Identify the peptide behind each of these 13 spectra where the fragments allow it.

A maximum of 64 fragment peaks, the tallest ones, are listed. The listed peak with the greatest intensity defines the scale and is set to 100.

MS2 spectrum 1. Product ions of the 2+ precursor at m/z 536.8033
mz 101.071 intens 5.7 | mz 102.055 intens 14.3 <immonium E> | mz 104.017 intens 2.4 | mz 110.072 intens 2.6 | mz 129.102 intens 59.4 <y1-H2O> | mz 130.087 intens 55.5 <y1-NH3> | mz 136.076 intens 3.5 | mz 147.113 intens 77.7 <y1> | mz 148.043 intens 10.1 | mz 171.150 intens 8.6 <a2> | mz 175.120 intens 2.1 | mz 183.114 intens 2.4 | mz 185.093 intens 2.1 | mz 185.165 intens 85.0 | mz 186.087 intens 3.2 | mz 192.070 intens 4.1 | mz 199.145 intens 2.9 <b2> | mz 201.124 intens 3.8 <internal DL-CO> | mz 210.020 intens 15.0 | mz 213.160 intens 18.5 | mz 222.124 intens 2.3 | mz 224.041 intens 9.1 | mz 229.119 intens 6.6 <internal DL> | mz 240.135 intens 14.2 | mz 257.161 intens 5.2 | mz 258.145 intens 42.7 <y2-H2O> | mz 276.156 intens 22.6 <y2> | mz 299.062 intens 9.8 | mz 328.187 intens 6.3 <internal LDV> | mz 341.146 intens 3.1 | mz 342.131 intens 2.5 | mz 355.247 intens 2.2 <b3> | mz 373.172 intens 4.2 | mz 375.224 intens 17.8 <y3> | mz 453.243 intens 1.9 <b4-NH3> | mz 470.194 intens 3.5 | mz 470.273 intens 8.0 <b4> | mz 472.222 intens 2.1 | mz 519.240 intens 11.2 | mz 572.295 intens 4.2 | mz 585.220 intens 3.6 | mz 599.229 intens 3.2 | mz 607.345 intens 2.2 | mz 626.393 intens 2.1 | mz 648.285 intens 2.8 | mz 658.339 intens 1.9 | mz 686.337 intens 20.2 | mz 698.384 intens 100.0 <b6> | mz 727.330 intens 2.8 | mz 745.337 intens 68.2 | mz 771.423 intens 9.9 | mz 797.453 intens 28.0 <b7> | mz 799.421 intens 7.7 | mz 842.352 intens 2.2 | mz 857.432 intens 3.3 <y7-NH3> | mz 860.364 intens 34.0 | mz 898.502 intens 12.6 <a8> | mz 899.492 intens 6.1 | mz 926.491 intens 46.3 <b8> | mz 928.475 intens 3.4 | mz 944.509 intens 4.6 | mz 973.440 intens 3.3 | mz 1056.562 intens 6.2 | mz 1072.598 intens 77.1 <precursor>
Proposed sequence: VVRDLDVEK
Confidence in the match: 99%
Other candidates: none
PTMs: none
Matched intensity: 59%
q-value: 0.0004
Protein: NADH dehydrogenase-like protein YutJ (yutJ, O32117)
Observed mass: 1071.592 Da

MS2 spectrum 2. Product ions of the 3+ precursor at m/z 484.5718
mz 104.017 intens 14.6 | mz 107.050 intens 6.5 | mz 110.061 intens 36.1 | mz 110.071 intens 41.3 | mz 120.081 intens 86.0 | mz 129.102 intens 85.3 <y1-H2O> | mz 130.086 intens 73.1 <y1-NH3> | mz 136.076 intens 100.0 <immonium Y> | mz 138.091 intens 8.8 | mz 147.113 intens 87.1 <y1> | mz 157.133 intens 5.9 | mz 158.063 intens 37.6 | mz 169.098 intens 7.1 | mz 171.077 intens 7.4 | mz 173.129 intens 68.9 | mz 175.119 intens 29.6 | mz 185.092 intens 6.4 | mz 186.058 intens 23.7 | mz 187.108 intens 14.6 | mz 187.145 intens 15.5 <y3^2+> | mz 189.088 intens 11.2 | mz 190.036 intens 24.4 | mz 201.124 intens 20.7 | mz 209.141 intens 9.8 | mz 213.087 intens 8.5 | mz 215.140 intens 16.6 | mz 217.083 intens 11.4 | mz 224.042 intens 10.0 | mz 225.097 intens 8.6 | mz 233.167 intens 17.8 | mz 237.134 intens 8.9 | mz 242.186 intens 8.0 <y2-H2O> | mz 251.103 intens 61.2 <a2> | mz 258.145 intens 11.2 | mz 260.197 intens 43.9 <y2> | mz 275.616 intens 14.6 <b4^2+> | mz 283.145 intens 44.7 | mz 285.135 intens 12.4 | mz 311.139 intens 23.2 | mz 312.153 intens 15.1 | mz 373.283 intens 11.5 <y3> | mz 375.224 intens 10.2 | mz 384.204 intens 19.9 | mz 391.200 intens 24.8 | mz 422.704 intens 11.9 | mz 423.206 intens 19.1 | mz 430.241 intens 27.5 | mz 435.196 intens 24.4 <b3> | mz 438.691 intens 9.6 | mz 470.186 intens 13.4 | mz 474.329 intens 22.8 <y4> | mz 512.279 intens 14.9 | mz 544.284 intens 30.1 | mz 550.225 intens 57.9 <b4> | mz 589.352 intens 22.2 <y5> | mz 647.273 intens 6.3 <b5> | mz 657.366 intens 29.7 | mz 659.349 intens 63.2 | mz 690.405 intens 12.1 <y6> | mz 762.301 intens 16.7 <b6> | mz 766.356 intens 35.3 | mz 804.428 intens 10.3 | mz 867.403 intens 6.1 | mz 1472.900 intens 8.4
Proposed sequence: DYRDPDTDTLLK
Confidence in the match: 99%
Other candidates: none
PTMs: none
Matched intensity: 40%
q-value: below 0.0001
Protein: HTH-type transcriptional regulator ImmR (immR, P96631)
Observed mass: 1450.694 Da

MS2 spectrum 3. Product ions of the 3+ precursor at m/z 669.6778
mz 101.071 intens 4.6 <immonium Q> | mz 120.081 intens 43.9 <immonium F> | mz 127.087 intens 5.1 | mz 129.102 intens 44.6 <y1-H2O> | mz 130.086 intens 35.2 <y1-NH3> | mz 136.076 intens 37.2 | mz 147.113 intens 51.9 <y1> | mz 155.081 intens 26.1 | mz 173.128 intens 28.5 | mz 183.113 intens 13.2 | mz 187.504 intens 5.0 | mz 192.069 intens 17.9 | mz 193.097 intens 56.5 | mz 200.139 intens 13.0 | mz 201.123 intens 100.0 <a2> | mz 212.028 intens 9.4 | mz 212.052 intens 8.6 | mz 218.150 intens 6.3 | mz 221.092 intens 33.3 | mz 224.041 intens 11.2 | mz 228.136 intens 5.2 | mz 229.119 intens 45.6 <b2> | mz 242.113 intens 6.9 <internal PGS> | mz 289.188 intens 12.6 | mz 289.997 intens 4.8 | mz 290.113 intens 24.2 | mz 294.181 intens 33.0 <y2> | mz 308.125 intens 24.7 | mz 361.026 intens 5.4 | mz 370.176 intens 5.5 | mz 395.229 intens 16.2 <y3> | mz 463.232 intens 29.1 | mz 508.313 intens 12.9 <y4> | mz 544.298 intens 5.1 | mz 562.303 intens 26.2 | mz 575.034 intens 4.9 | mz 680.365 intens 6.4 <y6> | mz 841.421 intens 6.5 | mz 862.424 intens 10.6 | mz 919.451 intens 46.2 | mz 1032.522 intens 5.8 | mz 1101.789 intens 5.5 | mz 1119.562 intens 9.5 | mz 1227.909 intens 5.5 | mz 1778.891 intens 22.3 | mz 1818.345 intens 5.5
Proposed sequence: VEPGSQFTIRPDGDITFK
Confidence in the match: 90%
Other candidates: none
PTMs: none
Matched intensity: 43%
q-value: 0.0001
Protein: Asparagine synthetase [glutamine-hydrolyzing] 1 (asnB, P54420)
Observed mass: 2006.012 Da

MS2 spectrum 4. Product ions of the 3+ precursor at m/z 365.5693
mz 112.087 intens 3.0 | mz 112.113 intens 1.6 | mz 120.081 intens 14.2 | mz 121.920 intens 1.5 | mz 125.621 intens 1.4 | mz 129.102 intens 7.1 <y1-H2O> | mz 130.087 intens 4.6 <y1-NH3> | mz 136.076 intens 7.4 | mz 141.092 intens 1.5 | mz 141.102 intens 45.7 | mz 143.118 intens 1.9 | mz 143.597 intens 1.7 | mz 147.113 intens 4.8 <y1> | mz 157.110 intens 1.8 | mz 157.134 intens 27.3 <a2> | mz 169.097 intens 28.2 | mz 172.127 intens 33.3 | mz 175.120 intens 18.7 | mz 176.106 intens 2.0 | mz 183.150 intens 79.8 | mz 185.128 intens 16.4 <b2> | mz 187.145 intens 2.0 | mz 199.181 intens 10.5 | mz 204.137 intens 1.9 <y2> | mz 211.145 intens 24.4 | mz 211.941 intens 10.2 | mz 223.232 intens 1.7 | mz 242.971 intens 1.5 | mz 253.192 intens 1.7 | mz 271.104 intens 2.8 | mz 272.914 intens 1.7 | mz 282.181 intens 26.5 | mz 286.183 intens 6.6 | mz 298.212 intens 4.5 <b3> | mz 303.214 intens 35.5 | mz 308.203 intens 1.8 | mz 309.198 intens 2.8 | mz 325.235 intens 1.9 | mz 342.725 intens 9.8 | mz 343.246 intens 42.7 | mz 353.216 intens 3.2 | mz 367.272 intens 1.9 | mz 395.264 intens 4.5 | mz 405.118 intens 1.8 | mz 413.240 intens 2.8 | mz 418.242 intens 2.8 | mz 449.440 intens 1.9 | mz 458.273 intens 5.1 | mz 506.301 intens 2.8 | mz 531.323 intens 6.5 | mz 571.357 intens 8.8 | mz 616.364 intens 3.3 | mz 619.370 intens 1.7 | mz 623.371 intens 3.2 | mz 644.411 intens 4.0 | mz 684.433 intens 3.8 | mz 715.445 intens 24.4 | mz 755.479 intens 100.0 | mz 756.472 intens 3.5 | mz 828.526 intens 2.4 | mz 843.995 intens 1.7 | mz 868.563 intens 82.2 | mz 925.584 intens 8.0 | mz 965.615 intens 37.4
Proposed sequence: ALIIGIPNVGK
Confidence in the match: 85%
Other candidates: other (15%)
PTMs: none
Matched intensity: 8%
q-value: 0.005
Protein: Ribosome biogenesis GTPase A (rbgA, O31743)
Observed mass: 1093.686 Da

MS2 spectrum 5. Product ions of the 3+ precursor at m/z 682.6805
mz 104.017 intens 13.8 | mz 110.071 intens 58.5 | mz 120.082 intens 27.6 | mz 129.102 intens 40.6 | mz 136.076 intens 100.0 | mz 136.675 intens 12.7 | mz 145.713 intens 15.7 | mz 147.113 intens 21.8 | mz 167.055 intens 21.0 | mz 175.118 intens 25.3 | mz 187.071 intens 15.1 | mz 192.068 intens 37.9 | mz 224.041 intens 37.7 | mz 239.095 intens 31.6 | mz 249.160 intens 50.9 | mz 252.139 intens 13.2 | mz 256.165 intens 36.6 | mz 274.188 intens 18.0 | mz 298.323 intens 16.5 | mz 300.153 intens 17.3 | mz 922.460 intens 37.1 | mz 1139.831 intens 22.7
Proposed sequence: no reliable match
Observed mass: 2045.020 Da

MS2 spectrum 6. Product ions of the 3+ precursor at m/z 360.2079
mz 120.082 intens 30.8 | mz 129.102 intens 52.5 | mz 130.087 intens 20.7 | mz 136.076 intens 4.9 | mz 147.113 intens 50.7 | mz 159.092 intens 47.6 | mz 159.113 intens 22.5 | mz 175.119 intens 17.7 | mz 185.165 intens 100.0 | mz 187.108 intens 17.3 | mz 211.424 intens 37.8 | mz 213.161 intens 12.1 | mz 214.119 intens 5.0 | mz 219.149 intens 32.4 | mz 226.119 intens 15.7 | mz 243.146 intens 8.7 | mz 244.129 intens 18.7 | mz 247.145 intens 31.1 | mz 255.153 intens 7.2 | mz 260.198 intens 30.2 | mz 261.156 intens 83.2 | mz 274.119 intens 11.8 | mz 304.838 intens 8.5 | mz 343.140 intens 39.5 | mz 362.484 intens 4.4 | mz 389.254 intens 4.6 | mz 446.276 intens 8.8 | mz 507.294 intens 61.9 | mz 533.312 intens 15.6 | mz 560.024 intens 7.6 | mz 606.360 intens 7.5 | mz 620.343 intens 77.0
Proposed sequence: unassigned
Observed mass: 1077.602 Da

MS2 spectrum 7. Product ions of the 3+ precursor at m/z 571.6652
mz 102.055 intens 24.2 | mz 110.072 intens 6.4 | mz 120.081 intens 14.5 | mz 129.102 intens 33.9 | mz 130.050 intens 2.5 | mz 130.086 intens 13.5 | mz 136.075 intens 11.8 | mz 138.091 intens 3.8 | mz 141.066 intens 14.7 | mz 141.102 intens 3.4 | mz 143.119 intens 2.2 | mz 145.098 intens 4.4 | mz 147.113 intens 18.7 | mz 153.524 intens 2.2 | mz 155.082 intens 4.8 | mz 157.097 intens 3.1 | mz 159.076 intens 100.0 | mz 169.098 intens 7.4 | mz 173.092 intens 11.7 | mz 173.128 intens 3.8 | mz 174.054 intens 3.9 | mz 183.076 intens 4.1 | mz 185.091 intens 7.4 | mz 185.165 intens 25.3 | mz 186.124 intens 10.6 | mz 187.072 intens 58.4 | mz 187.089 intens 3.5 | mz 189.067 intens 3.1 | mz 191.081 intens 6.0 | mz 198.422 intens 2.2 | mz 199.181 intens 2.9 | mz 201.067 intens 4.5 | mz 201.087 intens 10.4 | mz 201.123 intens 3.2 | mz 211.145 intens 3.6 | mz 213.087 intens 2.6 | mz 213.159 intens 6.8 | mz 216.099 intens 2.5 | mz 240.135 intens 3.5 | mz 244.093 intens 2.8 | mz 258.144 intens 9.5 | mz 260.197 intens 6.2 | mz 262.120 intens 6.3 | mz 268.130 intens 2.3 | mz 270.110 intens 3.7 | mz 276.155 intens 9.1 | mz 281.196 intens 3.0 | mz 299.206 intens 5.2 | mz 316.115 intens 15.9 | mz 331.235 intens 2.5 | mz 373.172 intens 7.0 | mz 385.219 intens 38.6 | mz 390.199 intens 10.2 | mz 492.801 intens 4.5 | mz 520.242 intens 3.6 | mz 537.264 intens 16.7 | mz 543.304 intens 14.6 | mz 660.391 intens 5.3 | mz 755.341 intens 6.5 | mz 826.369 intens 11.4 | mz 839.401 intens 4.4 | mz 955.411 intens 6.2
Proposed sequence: no confident match
Observed mass: 1711.974 Da

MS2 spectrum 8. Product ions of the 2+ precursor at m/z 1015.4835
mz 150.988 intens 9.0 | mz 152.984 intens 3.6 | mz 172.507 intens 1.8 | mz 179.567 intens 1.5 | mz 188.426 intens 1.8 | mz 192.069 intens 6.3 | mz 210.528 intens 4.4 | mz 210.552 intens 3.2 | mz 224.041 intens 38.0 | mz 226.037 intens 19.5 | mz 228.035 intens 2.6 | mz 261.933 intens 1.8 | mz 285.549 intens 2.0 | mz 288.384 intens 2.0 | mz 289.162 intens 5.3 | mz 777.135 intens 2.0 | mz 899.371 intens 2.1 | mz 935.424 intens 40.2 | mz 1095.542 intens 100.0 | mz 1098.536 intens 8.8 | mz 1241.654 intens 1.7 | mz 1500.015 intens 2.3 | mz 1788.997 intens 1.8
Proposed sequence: no confident match
Observed mass: 2028.952 Da

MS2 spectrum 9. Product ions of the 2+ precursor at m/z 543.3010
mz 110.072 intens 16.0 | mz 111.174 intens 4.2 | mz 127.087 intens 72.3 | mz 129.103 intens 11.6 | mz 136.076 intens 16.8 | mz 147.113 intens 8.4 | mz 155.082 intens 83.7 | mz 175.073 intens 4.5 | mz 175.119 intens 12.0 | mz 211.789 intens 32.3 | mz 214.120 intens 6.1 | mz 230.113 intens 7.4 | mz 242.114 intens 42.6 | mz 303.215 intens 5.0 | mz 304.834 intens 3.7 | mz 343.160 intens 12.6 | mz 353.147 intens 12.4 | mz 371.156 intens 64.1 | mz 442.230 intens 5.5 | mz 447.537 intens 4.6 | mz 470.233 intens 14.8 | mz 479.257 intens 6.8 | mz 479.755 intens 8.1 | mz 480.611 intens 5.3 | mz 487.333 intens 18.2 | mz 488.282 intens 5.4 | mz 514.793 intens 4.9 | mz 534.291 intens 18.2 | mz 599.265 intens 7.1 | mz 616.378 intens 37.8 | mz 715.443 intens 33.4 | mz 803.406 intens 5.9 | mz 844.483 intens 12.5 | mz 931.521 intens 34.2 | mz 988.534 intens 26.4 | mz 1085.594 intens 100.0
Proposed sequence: none found
Observed mass: 1084.587 Da

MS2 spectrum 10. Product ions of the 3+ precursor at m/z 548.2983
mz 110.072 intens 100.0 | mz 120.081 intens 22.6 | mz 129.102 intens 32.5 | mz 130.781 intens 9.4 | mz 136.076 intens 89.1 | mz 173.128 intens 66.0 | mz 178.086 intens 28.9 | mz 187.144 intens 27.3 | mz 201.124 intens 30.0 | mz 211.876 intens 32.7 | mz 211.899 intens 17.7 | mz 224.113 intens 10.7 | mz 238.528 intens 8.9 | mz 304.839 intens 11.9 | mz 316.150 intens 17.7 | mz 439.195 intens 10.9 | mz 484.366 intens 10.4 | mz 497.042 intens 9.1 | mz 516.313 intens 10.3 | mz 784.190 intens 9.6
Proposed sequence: not identified
Observed mass: 1641.873 Da

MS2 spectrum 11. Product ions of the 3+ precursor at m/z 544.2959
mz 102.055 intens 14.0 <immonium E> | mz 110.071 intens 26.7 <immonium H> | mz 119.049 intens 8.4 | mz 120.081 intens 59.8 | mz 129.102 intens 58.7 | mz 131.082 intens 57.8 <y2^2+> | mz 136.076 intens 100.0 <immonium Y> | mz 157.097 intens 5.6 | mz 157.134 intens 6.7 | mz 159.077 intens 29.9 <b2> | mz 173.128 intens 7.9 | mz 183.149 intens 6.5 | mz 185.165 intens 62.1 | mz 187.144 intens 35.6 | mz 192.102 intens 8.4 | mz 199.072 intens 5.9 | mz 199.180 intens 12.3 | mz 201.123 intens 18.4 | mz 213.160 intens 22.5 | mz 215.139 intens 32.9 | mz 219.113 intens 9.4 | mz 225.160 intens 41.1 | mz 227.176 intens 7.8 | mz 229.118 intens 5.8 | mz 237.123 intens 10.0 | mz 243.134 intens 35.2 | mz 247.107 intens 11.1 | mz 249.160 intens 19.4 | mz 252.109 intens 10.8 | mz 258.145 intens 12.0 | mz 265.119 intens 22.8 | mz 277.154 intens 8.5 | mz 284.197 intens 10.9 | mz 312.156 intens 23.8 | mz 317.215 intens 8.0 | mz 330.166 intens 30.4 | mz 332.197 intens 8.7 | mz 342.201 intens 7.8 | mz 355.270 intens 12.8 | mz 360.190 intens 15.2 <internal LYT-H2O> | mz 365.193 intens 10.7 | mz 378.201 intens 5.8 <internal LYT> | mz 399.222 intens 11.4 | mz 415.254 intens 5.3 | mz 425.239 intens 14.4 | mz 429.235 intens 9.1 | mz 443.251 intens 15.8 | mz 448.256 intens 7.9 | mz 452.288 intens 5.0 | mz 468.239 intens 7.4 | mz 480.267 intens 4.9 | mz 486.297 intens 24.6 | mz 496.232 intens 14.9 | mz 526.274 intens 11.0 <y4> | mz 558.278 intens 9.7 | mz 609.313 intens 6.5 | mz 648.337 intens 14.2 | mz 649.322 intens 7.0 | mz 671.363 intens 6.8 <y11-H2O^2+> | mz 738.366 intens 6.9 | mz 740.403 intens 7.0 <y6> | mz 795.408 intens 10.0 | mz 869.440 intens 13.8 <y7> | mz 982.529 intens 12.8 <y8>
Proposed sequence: SALYTLLETLHQKN
Confidence in the match: 45%
Other candidates: other (55%)
Observed mass: 1629.866 Da

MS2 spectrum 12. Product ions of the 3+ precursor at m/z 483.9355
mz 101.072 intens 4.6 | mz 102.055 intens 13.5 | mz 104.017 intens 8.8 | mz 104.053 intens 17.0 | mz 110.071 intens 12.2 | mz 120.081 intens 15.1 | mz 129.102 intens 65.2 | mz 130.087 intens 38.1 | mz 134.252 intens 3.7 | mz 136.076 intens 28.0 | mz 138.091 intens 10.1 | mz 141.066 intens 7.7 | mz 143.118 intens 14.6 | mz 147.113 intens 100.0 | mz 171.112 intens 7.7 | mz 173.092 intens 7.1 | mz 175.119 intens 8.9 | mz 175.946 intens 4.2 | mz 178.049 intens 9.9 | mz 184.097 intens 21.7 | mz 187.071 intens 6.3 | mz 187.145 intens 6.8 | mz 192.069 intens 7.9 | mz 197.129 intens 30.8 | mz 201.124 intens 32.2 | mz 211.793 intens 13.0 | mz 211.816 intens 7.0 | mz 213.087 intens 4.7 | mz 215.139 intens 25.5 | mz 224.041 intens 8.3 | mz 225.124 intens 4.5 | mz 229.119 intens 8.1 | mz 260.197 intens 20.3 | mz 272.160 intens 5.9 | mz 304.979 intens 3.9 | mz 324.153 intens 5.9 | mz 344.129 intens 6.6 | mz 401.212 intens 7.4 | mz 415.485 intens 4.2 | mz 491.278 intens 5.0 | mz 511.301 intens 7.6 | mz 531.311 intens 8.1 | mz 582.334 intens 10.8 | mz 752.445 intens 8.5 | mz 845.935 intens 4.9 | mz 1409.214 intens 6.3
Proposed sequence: none found
Observed mass: 1448.785 Da

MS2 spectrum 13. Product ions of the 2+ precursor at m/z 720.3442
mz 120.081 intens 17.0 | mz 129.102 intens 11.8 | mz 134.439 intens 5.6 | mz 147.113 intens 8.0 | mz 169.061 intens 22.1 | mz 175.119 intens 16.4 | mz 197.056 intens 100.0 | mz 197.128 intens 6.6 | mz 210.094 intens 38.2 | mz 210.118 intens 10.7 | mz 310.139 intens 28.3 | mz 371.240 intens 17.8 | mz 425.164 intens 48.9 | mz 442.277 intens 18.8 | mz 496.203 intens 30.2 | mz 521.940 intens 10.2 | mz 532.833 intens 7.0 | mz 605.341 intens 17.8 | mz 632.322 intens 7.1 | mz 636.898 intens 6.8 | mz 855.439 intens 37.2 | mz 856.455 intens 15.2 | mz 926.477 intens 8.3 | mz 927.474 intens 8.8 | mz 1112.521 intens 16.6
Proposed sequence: not identified
Observed mass: 1438.674 Da

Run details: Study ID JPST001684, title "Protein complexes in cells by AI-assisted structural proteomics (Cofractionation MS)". Organism: Bacillus subtilis subsp. subtilis str. 168. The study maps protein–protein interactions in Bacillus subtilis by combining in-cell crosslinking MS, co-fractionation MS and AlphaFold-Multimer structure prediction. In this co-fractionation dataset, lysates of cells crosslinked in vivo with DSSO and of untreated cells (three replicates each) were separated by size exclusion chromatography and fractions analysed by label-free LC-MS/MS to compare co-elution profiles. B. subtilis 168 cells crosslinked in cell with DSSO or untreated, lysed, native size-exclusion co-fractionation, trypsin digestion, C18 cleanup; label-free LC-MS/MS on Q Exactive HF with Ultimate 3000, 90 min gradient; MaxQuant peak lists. Enzyme used for proteolysis: trypsin.